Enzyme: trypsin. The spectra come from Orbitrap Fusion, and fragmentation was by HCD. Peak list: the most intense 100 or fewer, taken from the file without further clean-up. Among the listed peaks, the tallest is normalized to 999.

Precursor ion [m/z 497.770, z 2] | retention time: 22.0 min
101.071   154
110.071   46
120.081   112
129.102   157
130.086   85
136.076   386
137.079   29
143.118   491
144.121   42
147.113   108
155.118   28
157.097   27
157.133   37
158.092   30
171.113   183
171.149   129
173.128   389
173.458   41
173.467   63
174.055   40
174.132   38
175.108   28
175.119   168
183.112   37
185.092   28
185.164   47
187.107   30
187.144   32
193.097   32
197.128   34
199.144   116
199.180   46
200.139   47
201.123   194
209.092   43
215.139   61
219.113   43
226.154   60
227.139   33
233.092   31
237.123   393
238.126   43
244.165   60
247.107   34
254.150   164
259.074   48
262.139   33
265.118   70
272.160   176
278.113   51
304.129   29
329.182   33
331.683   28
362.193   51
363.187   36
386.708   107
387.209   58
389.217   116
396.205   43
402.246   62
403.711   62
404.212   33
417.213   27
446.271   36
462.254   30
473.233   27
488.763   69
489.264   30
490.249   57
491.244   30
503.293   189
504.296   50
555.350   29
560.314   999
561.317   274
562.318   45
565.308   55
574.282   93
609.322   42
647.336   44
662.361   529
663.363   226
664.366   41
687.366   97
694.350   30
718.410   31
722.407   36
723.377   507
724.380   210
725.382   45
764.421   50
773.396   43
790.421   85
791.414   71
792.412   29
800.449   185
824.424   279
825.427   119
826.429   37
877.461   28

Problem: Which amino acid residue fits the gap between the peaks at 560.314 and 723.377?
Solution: Difference 163.063, in line with tyrosine (Y) (residue mass 163.063).

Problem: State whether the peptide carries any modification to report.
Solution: No reportable modification.

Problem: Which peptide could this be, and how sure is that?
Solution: GLTYGGSLAR [0.99]

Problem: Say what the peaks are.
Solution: 560.314 is y6 | 723.377 is y7 | 143.118 is a2 | 237.123 is int(TY-CO) | 173.128 is int(SL-CO) | 136.076 is Imm-Y | 824.424 is y8 | 561.317 is y6 M+1 | 724.380 is y7 M+1 | 201.123 is int(SL) | 503.293 is y5 | 171.113 is b2 | 272.160 is b3 | 175.119 is y1 | 254.150 is b3-H2O | 825.427 is y8 M+1 | 265.118 is int(TY) | 488.763 is parent-H2O++ | 403.711 is y8-H2O++ | 215.139 is int(LT) | 244.165 is a3 | 278.113 is int(YGG) | 362.193 is y7++ | 504.296 is y5 M+1 | 725.382 is y7 M+2 | 562.318 is y6 M+2 | 238.126 is int(TY-CO) M+1 | 144.121 is a2 M+1 | 183.112 is int(SL-H2O) | 826.429 is y8 M+2 | 446.271 is y4 | 197.128 is int(LT-H2O) | 247.107 is int(TY-H2O) | 329.182 is int(GSLA) | 404.212 is y8-H2O++ M+1 | 187.144 is int(LT-CO) | 489.264 is parent-H2O++ M+1 | 158.092 is y1-NH3 | 137.079 is Imm-Y M+1 | 417.213 is b4-H2O

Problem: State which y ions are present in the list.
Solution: y1, y4, y5, y6, y7 and y8.

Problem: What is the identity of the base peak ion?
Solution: The ion observed at m/z 560.314 is y6. It represents the last 6 residues (GGSLAR), charge 1+.

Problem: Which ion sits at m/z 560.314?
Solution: m/z 560.314 is labelled y6, which refers to the last 6 residues (GGSLAR), charge 1+.